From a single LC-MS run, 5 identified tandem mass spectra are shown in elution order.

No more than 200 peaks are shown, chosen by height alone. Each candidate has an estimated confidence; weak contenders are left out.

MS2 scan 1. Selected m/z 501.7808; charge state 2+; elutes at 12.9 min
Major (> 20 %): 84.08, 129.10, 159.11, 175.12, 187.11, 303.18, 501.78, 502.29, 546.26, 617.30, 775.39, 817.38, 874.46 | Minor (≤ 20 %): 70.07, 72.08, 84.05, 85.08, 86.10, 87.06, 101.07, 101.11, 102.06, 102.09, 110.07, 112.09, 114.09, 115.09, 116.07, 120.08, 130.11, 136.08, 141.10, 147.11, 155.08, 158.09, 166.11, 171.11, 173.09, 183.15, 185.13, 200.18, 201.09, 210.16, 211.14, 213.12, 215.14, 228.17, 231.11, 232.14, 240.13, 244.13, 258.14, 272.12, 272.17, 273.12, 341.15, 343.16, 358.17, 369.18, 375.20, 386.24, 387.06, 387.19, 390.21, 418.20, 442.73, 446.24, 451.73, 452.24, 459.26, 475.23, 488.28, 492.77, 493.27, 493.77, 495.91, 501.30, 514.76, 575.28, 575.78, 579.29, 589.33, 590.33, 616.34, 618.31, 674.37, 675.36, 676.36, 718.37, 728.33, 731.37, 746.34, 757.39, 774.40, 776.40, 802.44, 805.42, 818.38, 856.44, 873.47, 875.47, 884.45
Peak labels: imm V (72.08) | imm E-H2O (84.05) | imm K-NH3 (84.08) | imm K-NH3+i (85.08) | imm L/I (86.10) | a1 (101.11) | imm E (102.06) | imm R-NH3 (112.09) | y1-NH3 (158.09) | y1 (175.12) | a2 (200.18) | b2-H2O (210.16) | b2-NH3 (211.14) | b2 (228.17) | b5^2 (258.14) | y3-NH3 (358.17) | y3 (375.20) | y4 (488.28) | p-NH3^2 (493.27) | p^2 (501.78) | y5 (589.33) | y5+i (590.33) | y6 (718.37) | y7-H2O (757.39) | y7 (775.39) | y7+i (776.40) | y8 (874.46) | y8+i (875.47)
Best match: KVGETLAER (0.99)
Precursor error: -3.5 ppm | Taxon: Frankia alni | Neutral mass: 1001.547 Da | Order not shown by the fragments: A7-E8
Another precursor seems to contribute: SVAEAAGDAGR (2+, m/z 502.24): b2 (187.11) | y2 (232.14) | y3 (303.18) | b4 (387.19) | y4 (418.20) | y5 (475.23) | y6 (546.26) | y7 (617.30) | y8 (746.34) | y9 (817.38)

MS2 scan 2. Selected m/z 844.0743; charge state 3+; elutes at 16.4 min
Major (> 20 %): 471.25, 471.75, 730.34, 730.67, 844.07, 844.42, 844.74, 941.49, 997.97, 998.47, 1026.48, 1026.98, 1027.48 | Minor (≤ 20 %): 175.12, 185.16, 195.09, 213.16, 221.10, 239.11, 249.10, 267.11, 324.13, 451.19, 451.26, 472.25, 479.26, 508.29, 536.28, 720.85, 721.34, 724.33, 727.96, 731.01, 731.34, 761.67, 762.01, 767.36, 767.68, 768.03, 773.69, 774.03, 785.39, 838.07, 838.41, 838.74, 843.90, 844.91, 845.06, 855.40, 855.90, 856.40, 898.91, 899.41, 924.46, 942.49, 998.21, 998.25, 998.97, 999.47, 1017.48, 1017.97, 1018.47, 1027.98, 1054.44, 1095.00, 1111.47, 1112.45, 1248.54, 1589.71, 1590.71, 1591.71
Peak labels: y1 (175.12) | a2 (185.16) | int(HG) (195.09) | b2 (213.16) | int(EH-CO) (239.11) | int(EH-H2O) (249.10) | int(EH) (267.11) | int(EHG) (324.13) | a4 (451.26) | y8^2 (471.25) | y8^2+i (471.75) | y8^2+2i (472.25) | b4 (479.26) | a5 (508.29) | b5 (536.28) | y14^2 (720.85) | y22^3 (730.34) | y22^3+i (730.67) | y22^3+2i (731.01) | y22^3+3i (731.34) | p-H2O^3 (838.07) | p-H2O^3+i (838.41) | p-H2O^3+2i (838.74) | p^3 (844.07) | y17^2 (855.40) | y17^2+i (855.90) | y17^2+2i (856.40) | y18^2 (898.91) | y18^2+i (899.41) | y8-NH3 (924.46) | y8 (941.49) | y8+i (942.49) | y20^2 (997.97) | y20^2+i (998.47) | y20^2+2i (998.97) | y20^2+3i (999.47) | y21-H2O^2 (1017.48) | y21-NH3^2 (1017.97) | y21-NH3^2+i (1018.47) | y21^2 (1026.48) | y21^2+i (1026.98) | y21^2+2i (1027.48) | y21^2+3i (1027.98) | y22^2 (1095.00) | b17 (1589.71) | b17+i (1590.71) | b17+2i (1591.71)
Best match: IVEHGPTSPGDNGAAADPNREQAAR (0.90)
Precursor error: +2.1 ppm | Taxon: Frankia alni | Neutral mass: 2529.201 Da | Order not shown by the fragments: I1-V2, P6-T7, P9-D11, N12-D17, P18-A24

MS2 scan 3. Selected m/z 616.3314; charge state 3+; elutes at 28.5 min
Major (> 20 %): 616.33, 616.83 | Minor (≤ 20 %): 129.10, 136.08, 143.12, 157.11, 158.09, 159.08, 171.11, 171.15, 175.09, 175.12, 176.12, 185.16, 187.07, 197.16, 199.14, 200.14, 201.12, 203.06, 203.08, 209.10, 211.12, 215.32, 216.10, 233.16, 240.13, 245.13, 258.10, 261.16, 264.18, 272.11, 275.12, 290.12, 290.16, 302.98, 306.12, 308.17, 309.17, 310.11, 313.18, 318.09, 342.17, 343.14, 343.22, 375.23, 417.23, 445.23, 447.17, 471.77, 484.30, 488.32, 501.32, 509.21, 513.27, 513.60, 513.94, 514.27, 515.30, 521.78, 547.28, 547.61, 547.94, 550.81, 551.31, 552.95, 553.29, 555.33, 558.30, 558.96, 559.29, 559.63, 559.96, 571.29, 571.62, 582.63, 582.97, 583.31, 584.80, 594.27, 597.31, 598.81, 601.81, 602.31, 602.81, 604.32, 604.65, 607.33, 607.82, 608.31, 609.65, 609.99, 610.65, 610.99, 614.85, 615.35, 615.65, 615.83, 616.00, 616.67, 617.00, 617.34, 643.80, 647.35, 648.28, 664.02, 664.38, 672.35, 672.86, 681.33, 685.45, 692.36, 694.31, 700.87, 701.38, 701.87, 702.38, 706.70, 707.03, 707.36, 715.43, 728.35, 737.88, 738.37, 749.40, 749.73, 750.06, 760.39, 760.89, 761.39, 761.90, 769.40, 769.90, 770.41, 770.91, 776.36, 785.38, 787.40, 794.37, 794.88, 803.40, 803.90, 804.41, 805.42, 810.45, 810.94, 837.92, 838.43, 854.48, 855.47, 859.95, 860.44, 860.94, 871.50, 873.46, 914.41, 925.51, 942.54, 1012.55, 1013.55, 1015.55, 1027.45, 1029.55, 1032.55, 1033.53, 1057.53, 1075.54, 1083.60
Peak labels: y1-H2O (157.11) | y1-NH3 (158.09) | y1 (175.12) | y1+i (176.12) | y3 (375.23) | p^3 (616.33) | p^3+i (616.67) | p^3+2i (617.00) | y12^2 (681.33) | y13^2 (737.88) | y14-NH3^2 (794.88) | y14^2 (803.40) | y14^2+i (803.90) | y14^2+2i (804.41) | b9 (1015.55)
Best match: KLMLNTVNTDADRVTR (0.90)
Precursor error: -0.4 ppm | Taxon: Frankia alni | Neutral mass: 1845.972 Da | Order not shown by the fragments: K1-L2, N5-T9, D10-R13, V14-T15

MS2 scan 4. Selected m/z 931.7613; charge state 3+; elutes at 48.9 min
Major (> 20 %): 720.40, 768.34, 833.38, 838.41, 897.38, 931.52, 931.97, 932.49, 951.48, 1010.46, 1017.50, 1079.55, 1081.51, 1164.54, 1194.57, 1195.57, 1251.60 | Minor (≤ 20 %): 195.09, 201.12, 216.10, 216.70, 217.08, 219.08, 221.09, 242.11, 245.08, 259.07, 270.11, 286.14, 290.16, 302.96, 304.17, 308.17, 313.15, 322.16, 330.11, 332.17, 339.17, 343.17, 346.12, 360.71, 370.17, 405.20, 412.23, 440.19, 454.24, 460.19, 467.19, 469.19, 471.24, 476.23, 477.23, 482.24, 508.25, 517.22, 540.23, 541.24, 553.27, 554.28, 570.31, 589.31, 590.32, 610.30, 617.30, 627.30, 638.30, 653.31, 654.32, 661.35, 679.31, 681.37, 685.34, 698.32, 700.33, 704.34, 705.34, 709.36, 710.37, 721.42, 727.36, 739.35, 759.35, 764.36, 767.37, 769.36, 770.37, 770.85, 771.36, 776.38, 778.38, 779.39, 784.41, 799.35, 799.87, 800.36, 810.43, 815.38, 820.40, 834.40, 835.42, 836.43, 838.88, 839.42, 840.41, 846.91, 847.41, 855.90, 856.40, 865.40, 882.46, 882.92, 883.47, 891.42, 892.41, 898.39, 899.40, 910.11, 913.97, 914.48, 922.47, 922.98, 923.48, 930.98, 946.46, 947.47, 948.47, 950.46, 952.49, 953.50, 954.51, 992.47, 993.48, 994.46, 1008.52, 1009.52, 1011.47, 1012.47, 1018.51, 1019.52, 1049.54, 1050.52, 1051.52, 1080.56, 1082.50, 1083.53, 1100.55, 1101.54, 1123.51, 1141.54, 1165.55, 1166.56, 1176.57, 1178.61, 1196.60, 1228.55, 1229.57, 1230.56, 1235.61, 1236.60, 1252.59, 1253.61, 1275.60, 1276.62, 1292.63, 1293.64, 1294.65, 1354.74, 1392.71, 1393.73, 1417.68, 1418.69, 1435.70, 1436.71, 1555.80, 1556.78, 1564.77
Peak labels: a2 (217.08) | b2 (245.08) | b3 (346.12) | y6^2 (360.71) | y6 (720.40) | b14-H2O^2 (770.85) | b15^2 (815.38) | y7 (835.42) | y7+i (836.43) | y8 (950.46) | y9 (1049.54) | b10 (1123.51) | y10 (1164.54) | y10+i (1165.55) | y10+2i (1166.56) | y11 (1235.61)
Best match: DETPLSDHEVSQGYADVDDPSVYVR (0.90)
Precursor error: +7.4 ppm | Taxon: Frankia alni | Neutral mass: 2792.262 Da | Order not shown by the fragments: D1-E2, P4-V10, S11-Y14, P20-R25

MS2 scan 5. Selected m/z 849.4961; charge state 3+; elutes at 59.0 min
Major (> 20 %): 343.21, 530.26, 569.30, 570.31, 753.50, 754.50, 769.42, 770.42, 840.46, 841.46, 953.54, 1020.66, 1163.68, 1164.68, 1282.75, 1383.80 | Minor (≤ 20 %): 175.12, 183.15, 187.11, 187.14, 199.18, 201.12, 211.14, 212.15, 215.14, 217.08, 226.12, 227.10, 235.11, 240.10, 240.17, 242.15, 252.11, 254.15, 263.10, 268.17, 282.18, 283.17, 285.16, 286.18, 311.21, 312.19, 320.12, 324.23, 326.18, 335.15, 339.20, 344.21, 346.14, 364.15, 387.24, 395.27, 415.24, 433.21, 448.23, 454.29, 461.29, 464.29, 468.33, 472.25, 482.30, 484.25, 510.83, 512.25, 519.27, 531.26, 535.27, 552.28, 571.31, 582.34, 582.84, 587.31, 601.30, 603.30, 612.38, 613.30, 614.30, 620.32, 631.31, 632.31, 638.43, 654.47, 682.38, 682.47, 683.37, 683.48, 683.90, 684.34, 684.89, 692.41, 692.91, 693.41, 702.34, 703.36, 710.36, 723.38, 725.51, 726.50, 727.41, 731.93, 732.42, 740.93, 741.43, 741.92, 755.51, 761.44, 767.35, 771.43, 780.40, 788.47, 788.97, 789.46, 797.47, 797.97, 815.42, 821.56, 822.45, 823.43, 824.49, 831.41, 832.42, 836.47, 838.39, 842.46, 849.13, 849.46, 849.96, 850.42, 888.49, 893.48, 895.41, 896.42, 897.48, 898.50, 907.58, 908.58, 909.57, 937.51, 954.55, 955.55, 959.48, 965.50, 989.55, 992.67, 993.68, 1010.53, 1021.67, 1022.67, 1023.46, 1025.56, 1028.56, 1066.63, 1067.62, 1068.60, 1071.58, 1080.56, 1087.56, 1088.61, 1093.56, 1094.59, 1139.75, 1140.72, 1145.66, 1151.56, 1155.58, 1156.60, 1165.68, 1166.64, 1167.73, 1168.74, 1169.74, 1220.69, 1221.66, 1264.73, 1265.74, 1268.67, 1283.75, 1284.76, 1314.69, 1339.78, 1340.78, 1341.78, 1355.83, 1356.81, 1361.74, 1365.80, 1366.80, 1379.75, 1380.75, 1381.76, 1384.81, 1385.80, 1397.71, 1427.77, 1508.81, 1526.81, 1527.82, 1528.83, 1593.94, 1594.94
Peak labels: y1 (175.12) | int(PL-CO) (183.15) | int(TI-CO) (187.14) | int(VT) (201.12) | int(PL) (211.14) | int(PL)+i (212.15) | int(TI) (215.14) | int(DT) (217.08) | int(APG) (226.12) | int(PE) (227.10) | int(PGL) (268.17) | int(IAP) (282.18) | y5^2 (285.16) | int(TIA) (286.18) | int(TPL) (312.19) | int(PLL) (324.23) | y3-NH3 (326.18) | int(IAPG) (339.20) | y3 (343.21) | y3+i (344.21) | int(FDT-H2O) (346.14) | int(FDT) (364.15) | int(PLLA) (395.27) | int(PGLF) (415.24) | b9^2 (454.29) | b4 (468.33) | y4 (472.25) | int(PLLAS) (482.30) | b10^2 (510.83) | y5-NH3 (552.28) | y5 (569.30) | y5+i (570.31) | y5+2i (571.31) | y11^2 (582.34) | y11^2+i (582.84) | int(PGLFDT) (631.31) | int(PGLFDT)+i (632.31) | a6 (654.47) | b6 (682.47) | b6+i (683.48) | b13-NH3^2 (683.90) | b13^2 (692.41) | b13^2+i (692.91) | b13^2+2i (693.41) | a7 (725.51) | a7+i (726.50) | b14-H2O^2 (731.93) | b14-NH3^2 (732.42) | b14^2 (740.93) | b14^2+i (741.43) | b14^2+2i (741.92) | b7 (753.50) | b7+i (754.50) | y7 (769.42) | y7+i (770.42) | y7+2i (771.43) | b15-H2O^2 (788.47) | b15-H2O^2+i (788.97) | b15^2 (797.47) | b15^2+i (797.97) | y8-H2O (822.45) | y8-NH3 (823.43) | y8 (840.46) | y8+i (841.46) | y8+2i (842.46) | y17-H2O^2 (888.49) | b9 (907.58) | b9+i (908.58) | y9 (953.54) | y9+i (954.55) | y9+2i (955.55) | y19^2 (989.55) | a10 (992.67) | a10+i (993.68) | b10 (1020.66) | b10+i (1021.67) | b10+2i (1022.67) | y10 (1066.63) | y10+i (1067.62) | y11 (1163.68) | y11+i (1164.68) | y11+2i (1165.68) | b11 (1167.73) | b11+i (1168.74) | b11+2i (1169.74) | y12 (1264.73) | y12+i (1265.74) | b12 (1282.75) | b12+i (1283.75) | b12+2i (1284.76) | y13-H2O (1361.74) | b13-H2O (1365.80) | b13-H2O+i (1366.80) | y13 (1379.75) | y13+i (1380.75) | y13+2i (1381.76) | b13 (1383.80) | b13+i (1384.81) | b13+2i (1385.80) | y14-H2O (1508.81) | y14 (1526.81) | y14+i (1527.82) | b15 (1593.94) | b15+i (1594.94)
Best match: IRVVTIAPGLFDTPLLASLPEPAR (0.99)
Precursor error: +1.3 ppm | Taxon: Frankia alni | Neutral mass: 2545.466 Da | Order not shown by the fragments: I1-V4, P8-G9, S18-L19, P22-A23
Another precursor seems to contribute: DFGIPLHIFDIEQQGAM[Oxidation]TAIC[Carbamidomethyl]R (3+, m/z 850.09): b2 (263.10) | b3 (320.12) | y2 (335.15) | b4 (433.21) | y3 (448.23) | y4 (519.27) | b5 (530.26) | y5 (620.32) | y6 (767.35) | b7 (780.40) | y7 (838.39) | y8 (895.41) | b10 (1155.58) | b11 (1268.67) | b12 (1397.71)

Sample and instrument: Sampled organism(s): Frankia alni ACN14a. Recorded for this sample: strain: ACN14a. The protease used was trypsin. The instrument used was Q Exactive.